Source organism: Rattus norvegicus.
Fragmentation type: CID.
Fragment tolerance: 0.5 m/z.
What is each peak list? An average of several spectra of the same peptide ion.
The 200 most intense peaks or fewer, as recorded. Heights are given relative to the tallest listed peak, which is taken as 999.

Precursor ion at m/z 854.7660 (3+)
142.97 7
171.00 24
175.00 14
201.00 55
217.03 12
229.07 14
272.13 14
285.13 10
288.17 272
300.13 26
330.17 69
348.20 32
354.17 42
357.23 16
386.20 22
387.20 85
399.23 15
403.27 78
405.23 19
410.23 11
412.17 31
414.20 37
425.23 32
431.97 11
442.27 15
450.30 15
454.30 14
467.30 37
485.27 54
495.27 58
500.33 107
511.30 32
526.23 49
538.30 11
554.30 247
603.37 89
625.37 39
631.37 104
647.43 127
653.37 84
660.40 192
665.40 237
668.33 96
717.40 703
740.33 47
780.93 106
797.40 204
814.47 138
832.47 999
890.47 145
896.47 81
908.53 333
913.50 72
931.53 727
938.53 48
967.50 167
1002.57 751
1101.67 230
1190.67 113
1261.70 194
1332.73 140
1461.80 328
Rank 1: FSLFGLGGEPAGGAAEVAVDGGTVDLR
Chance of being right: 99%
Modifications: none
From protein: Golgi-resident adenosine 3',5'-bisphosphate 3'-phosphatase (Bpnt2, D4AD37)
Location: 36-62
Protein's organism: Rattus norvegicus
Annotated peaks: 832.47 (y8), 1002.57 (y10), 931.53 (y9), 717.40 (y7), 908.53 (b9), 1461.80 (b16), 288.17 (y2), 665.40 (b6), 1101.67 (y11), 1261.70 (b14), 660.40 (y6), 890.47 (b9-18), 1332.73 (b15), 814.47 (y8-18), 647.43 (b6-18), 1190.67 (b13), 780.93 (b17^2), 631.37 (b14^2), 603.37 (y5), 403.27 (y3), 913.50 (y9-18), 330.17 (b3-18), 495.27 (b4), 485.27 (y4-17), 467.30 (a4), 348.20 (b3), 386.20 (y3-17)